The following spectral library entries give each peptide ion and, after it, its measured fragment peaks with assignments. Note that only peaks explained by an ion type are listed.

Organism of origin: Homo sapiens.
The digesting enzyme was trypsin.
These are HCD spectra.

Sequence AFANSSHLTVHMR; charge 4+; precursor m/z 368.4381
110.072	15	imm(H)
112.088	1	imm(R-NH3)
120.081	100	imm(F)
175.119	9	y1
186.088	5	internal-AN
191.118	43	a2
202.082	2	internal-NS
219.113	12	b2
222.112	3	y3^2
223.155	2	internal-HL-CO
225.098	2	internal-SH
251.151	2	internal-HL
298.497	2	y7^3
306.159	6	y2
378.714	2	y6^2
394.532	3	y10^3
418.213	2	y11^3
418.545	2	y11^3 iso1
425.214	1	internal-SSHL
443.219	11	y3
447.241	14	y7^2
490.758	3	y8^2
534.274	14	y9^2
542.287	7	y4
582.285	2	y10-H2O^2
582.783	9	y10-NH3^2
591.296	21	y10^2
626.813	9	y11^2
643.335	25	y5
756.419	19	y6
893.482	2	y7
Estimated probability: 0.99

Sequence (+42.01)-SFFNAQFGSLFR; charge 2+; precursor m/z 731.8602
120.081	60	imm(F)
158.092	2	y1-NH3
175.119	16	y1
186.087	4	internal-NA
249.123	13	a2
259.108	51	b2-H2O
262.119	15	internal-FN
267.149	22	internal-FF-CO
276.134	5	internal-QF
277.118	6	b2
295.144	9	internal-FF
305.159	2	y2-NH3
314.145	5	internal-NAQ
322.188	10	y2
333.156	10	internal-FNA
406.174	10	b3-H2O
409.187	9	internal-FFN
435.270	8	y3
461.213	2	internal-FNAQ
480.226	7	internal-FFNA
520.219	10	b4-H2O
522.304	8	y4
538.233	1	b4
561.318	2	y5-H2O
562.299	1	y5-NH3
579.325	57	y5
585.295	1	y10-NH3^2
591.256	20	b5-H2O
593.802	2	y10^2
658.824	2	y11-NH3^2
667.334	5	y11^2
709.364	2	y6-NH3
726.393	72	y6
836.445	6	y7-H2O
837.424	11	y7-NH3
854.452	60	y7
908.466	4	y8-NH3
925.490	56	y8
1022.501	11	y9-NH3
1039.532	69	y9
1169.573	11	y10-NH3
1186.602	47	y10
1316.655	2	y11-NH3
1333.670	100	y11
Estimated probability: 0.99